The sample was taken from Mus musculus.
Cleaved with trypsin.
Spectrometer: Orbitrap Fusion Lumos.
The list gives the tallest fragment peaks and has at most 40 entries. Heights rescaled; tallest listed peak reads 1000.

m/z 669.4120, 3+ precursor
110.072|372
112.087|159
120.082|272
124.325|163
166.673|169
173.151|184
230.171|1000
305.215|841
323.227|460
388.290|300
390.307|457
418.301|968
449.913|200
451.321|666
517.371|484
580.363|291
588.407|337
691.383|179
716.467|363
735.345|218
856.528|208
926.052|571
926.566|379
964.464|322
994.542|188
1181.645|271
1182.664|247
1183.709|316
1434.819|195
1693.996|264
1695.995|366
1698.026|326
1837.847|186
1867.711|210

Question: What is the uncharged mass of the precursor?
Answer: 2005.214 Da = 3 × (m/z − 1.00728).

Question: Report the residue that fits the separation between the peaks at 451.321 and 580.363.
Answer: Observed difference: 129.042. Matching residue: glutamate (E). Residue mass: 129.043.

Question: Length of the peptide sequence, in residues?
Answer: A total of 9 residues.

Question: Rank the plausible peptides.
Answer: (+304.21)-IVAQYDK(+304.21)EK(+304.21)
Posterior probability: 99%

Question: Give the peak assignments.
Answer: 451.32 = y1; 580.36 = y2; 418.30 = b1; 517.37 = b2; 588.41 = b3; 716.47 = b4; 390.31 = a1; 305.22 = cleaved tag

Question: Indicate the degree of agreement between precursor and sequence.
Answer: The expected m/z is 669.4083, making the error +5.6 ppm.

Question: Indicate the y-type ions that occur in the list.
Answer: y1 and y2.

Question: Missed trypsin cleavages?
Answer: Missed cleavage count: 1; located after K7.

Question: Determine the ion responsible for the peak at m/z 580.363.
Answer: The ion observed at m/z 580.363 is y2. It represents the last 2 residues (EK), charge 1+.